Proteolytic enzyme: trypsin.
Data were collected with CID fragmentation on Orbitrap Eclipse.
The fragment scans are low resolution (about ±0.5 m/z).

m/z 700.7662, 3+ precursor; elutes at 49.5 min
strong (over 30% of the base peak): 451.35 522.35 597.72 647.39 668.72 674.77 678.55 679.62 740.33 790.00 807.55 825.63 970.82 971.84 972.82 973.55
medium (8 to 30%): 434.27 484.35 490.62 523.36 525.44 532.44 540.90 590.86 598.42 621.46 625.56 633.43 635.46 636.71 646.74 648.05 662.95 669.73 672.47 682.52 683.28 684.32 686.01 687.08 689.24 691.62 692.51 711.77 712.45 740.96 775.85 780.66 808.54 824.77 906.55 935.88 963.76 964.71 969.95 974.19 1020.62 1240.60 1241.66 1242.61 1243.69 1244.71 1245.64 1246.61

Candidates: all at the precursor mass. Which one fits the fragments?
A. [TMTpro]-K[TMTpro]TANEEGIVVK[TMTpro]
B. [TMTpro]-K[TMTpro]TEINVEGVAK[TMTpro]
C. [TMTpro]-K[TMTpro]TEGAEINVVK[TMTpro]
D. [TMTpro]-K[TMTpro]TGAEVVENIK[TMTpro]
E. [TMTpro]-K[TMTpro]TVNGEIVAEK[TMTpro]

B.

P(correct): 99%
Fragment ions: y1 = 451.35, b3^2 = 484.35, y2 = 522.35, y2 isotope = 523.36, b4^2 = 540.90, b5^2 = 597.72, y3 = 621.46, b6^2 = 647.39, y4 = 678.55, y10^2 = 682.52, b8^2 = 740.33, b9^2 = 790.00, y5 = 807.55, y5 isotope = 808.54, b10^2 = 825.63, y6 = 906.55, y7 = 1020.62